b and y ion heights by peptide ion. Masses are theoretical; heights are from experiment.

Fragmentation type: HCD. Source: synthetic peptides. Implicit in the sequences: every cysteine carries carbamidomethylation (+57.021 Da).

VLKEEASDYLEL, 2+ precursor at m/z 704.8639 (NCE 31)
mz=132.10, ab=314, ion=y1; mz=213.16, ab=111, ion=b2; mz=261.14, ab=204, ion=y2; mz=341.25, ab=55, ion=b3; mz=374.23, ab=55, ion=y3
mz=436.72, ab=185, ion=b8^2+; mz=470.30, ab=148, ion=b4; mz=518.25, ab=74, ion=b9^2+; mz=599.34, ab=166, ion=b5; mz=670.38, ab=166, ion=b6
mz=757.41, ab=111, ion=b7; mz=872.44, ab=870, ion=b8; mz=1035.50, ab=999, ion=b9; mz=1148.58, ab=333, ion=b10; mz=1196.57, ab=74, ion=y10
mz=1277.63, ab=92, ion=b11

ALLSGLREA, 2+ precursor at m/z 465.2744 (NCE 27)
mz=185.13, ab=440, ion=b2; mz=298.21, ab=80, ion=b3; mz=373.21, ab=110, ion=y7^2+; mz=375.20, ab=30, ion=y3; mz=385.24, ab=30, ion=b4
mz=420.75, ab=20, ion=b8^2+; mz=429.76, ab=10, ion=y8^2+; mz=488.28, ab=40, ion=y4; mz=545.30, ab=340, ion=y5; mz=632.34, ab=999, ion=y6
mz=711.45, ab=20, ion=b7; mz=745.42, ab=849, ion=y7; mz=858.50, ab=20, ion=y8

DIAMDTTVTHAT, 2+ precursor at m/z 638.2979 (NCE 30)
mz=120.07, ab=70, ion=y1; mz=191.10, ab=20, ion=y2; mz=229.12, ab=999, ion=b2; mz=300.16, ab=729, ion=b3; mz=328.16, ab=280, ion=y3
mz=429.21, ab=320, ion=y4; mz=431.20, ab=50, ion=b4; mz=488.72, ab=20, ion=y9^2+; mz=528.28, ab=130, ion=y5; mz=629.33, ab=200, ion=y6
mz=647.27, ab=20, ion=b6; mz=730.37, ab=240, ion=y7; mz=845.40, ab=539, ion=y8; mz=976.44, ab=350, ion=y9; mz=1047.48, ab=509, ion=y10

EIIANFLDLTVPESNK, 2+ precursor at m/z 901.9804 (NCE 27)
mz=243.13, ab=220, ion=b2; mz=261.16, ab=30, ion=y2; mz=348.19, ab=70, ion=y3; mz=356.22, ab=100, ion=b3; mz=427.26, ab=40, ion=b4
mz=477.23, ab=20, ion=y4; mz=541.30, ab=30, ion=b5; mz=574.28, ab=999, ion=y5; mz=673.35, ab=120, ion=y6; mz=688.37, ab=80, ion=b6
mz=774.40, ab=140, ion=y7; mz=801.45, ab=20, ion=b7; mz=887.48, ab=90, ion=y8; mz=916.48, ab=40, ion=b8; mz=1002.51, ab=230, ion=y9
mz=1029.56, ab=20, ion=b9; mz=1115.59, ab=220, ion=y10; mz=1262.66, ab=120, ion=y11; mz=1376.71, ab=130, ion=y12; mz=1447.74, ab=130, ion=y13
mz=1560.83, ab=30, ion=y14

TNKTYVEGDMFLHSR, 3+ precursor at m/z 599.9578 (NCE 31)
mz=175.12, ab=210, ion=y1; mz=200.11, ab=210, ion=y3^2+; mz=216.10, ab=280, ion=b2; mz=256.65, ab=180, ion=y4^2+; mz=262.15, ab=400, ion=y2
mz=330.18, ab=220, ion=y5^2+; mz=344.19, ab=160, ion=b3; mz=354.19, ab=20, ion=b6^2+; mz=395.71, ab=310, ion=y6^2+; mz=399.21, ab=999, ion=y3
mz=418.71, ab=40, ion=b7^2+; mz=445.24, ab=250, ion=b4; mz=453.22, ab=90, ion=y7^2+; mz=481.73, ab=240, ion=y8^2+; mz=504.74, ab=120, ion=b9^2+
mz=512.29, ab=949, ion=y4; mz=546.25, ab=260, ion=y9^2+; mz=570.26, ab=60, ion=b10^2+; mz=595.78, ab=290, ion=y10^2+; mz=608.30, ab=130, ion=b5
mz=659.36, ab=839, ion=y5; mz=677.32, ab=260, ion=y11^2+; mz=707.37, ab=150, ion=b6; mz=727.84, ab=320, ion=y12^2+; mz=790.40, ab=350, ion=y6
mz=791.89, ab=260, ion=y13^2+; mz=836.41, ab=40, ion=b7; mz=848.91, ab=30, ion=y14^2+; mz=905.43, ab=150, ion=y7; mz=962.45, ab=490, ion=y8
mz=1008.46, ab=240, ion=b9; mz=1091.49, ab=460, ion=y9; mz=1139.50, ab=90, ion=b10; mz=1190.56, ab=190, ion=y10; mz=1286.57, ab=30, ion=b11
mz=1353.63, ab=30, ion=y11; mz=1454.67, ab=20, ion=y12

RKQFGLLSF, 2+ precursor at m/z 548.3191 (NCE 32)
mz=166.09, ab=659, ion=y1; mz=253.12, ab=959, ion=y2; mz=285.20, ab=40, ion=b2; mz=309.18, ab=10, ion=b5^2+; mz=365.72, ab=260, ion=b6^2+
mz=413.26, ab=200, ion=b3; mz=422.26, ab=180, ion=b7^2+; mz=465.78, ab=190, ion=b8^2+; mz=560.33, ab=90, ion=b4; mz=617.35, ab=180, ion=b5
mz=683.38, ab=10, ion=y6; mz=730.44, ab=999, ion=b6; mz=843.52, ab=759, ion=b7; mz=930.55, ab=160, ion=b8

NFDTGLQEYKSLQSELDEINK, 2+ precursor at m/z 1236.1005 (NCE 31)
mz=147.11, ab=140, ion=y1; mz=261.16, ab=999, ion=y2; mz=262.12, ab=320, ion=b2; mz=374.24, ab=400, ion=y3; mz=377.15, ab=180, ion=b3
mz=478.19, ab=80, ion=b4; mz=503.28, ab=480, ion=y4; mz=535.21, ab=260, ion=b5; mz=618.31, ab=370, ion=y5; mz=648.30, ab=320, ion=b6
mz=731.39, ab=350, ion=y6; mz=776.36, ab=90, ion=b7; mz=860.44, ab=220, ion=y7; mz=905.40, ab=180, ion=b8; mz=912.45, ab=70, ion=y15^2+
mz=947.47, ab=519, ion=y8; mz=984.96, ab=70, ion=b17^2+; mz=997.51, ab=220, ion=y17^2+; mz=1048.03, ab=579, ion=y18^2+; mz=1068.46, ab=140, ion=b9
mz=1075.53, ab=240, ion=y9; mz=1105.54, ab=320, ion=y19^2+; mz=1106.03, ab=80, ion=b19^2+; mz=1188.61, ab=260, ion=y10; mz=1275.64, ab=639, ion=y11
mz=1283.59, ab=60, ion=b11; mz=1396.67, ab=140, ion=b12; mz=1403.74, ab=370, ion=y12; mz=1524.73, ab=130, ion=b13; mz=1566.80, ab=330, ion=y13
mz=1695.84, ab=280, ion=y14; mz=1740.81, ab=50, ion=b15; mz=1823.90, ab=70, ion=y15; mz=1968.92, ab=60, ion=b17; mz=1994.01, ab=60, ion=y17